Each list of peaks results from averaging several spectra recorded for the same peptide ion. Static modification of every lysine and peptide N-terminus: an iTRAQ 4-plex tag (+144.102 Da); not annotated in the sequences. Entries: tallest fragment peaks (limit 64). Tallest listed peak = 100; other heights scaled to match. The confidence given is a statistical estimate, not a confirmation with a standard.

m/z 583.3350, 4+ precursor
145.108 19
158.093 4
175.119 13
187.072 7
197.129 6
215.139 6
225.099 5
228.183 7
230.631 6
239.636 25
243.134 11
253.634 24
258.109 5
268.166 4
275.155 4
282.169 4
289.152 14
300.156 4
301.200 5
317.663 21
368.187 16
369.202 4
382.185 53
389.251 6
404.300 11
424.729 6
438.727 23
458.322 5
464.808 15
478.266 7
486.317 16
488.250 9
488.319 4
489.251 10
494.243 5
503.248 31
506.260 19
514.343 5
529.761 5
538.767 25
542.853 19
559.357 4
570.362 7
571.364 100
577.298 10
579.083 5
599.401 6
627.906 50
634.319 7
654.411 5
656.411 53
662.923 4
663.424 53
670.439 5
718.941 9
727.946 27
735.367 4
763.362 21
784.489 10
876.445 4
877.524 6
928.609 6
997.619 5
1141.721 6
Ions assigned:
* 175.119 = y1
* 389.251 = y3
* 488.319 = y4
* 559.357 = y5
* 656.411 = y6
* 928.609 = y7
* 464.808 = y7++
* 514.343 = y8++
* 542.853 = y9++
* 1141.721 = y10
* 571.364 = y10++
* 627.906 = y11++
* 663.424 = y12++
* 727.946 = y13++
* 784.489 = y14++
* 877.524 = y16++
* 282.169 = b1
* 369.202 = b2
* 506.260 = b3
* 253.634 = b3++
* 577.298 = b4
* 289.152 = b4++
* 634.319 = b5
* 317.663 = b5++
* 763.362 = b6
* 382.185 = b6++
* 876.445 = b7
* 438.727 = b7++
* 503.248 = b8++
* 538.767 = b9++
* 158.093 = y1-NH3
* 718.941 = y13-H2O++
* 488.250 = b3-H2O
* 494.243 = b8-H2O++
* 529.761 = b9-H2O++
* 478.266 = a3
* 735.367 = a6
* 579.083 = prec-NH3++++
* 187.072 = internal GE
* 197.129 = internal LT-H2O
* 215.139 = internal LT
* 225.099 = internal SH
* 243.134 = internal EL
* 258.109 = internal AGE
* 268.166 = internal PAV
* 300.156 = internal GEL
* 486.317 = internal GGVK
* 145.108 = whole tag
Suggested sequence: HSHAGELEALGGVKPAVLTR - almost certain
Mods: only the fixed ones; Formula: C97[13C]6H172N30[15N]2O29; Calculated monoisotopic mass: 2329.3110 Da; Explained intensity: 86%; Bond coverage: 18 of 19

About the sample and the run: Sample from Plasmodium falciparum. MS/MS fragmentation: HCD.